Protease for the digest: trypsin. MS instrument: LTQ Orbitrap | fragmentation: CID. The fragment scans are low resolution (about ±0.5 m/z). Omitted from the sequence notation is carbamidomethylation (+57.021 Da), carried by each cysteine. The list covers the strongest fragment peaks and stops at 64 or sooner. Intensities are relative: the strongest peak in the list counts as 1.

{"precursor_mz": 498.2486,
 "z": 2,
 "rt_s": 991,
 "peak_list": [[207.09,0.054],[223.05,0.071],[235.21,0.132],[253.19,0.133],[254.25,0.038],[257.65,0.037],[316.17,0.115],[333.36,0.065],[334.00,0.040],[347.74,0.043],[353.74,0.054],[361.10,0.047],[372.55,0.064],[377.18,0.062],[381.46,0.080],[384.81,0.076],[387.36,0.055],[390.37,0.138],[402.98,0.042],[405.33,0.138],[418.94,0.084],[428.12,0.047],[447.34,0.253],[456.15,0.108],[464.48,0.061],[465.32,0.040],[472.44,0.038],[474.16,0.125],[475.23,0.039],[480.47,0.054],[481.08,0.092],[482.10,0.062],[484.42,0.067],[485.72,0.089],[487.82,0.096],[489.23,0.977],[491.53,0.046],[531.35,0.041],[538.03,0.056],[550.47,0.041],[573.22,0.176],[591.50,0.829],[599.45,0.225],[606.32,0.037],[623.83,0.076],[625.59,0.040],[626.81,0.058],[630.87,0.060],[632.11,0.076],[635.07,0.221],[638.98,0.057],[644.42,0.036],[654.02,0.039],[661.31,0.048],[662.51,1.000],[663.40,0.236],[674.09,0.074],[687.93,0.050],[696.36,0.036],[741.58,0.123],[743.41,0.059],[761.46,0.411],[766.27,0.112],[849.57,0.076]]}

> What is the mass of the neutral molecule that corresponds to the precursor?
994.483 Da, obtained as 2 × (m/z − 1.00728).

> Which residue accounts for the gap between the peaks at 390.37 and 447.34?
The gap comes to 56.97. The residue that fits is glycine (G), residue mass 57.02.

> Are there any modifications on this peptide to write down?
The answer is no.

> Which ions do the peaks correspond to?
333.36 y3 | 390.37 y4 | 447.34 y5 | 591.50 y7 | 662.51 y8 | 761.46 y9 | 381.46 y9(2+) | 235.21 b2 | 405.33 b4 | 606.32 b7 | 644.42 y8-18 | 743.41 y9-18 | 387.36 b4-18 | 531.35 b6-18 | 316.17 b3-18 or y3-17 | 489.23 p-18(2+)

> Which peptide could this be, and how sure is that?
FSVASGGGTGR (confidence 99%)

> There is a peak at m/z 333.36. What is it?
m/z 333.36: y3, the last 3 residues (TGR), charge 1+.

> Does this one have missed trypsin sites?
Zero.

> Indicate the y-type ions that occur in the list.
y3, y4, y5, y7, y8 and y9.

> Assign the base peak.
m/z: 662.51 | Ion: y8 | Description: the last 8 residues (ASGGGTGR), charge 1+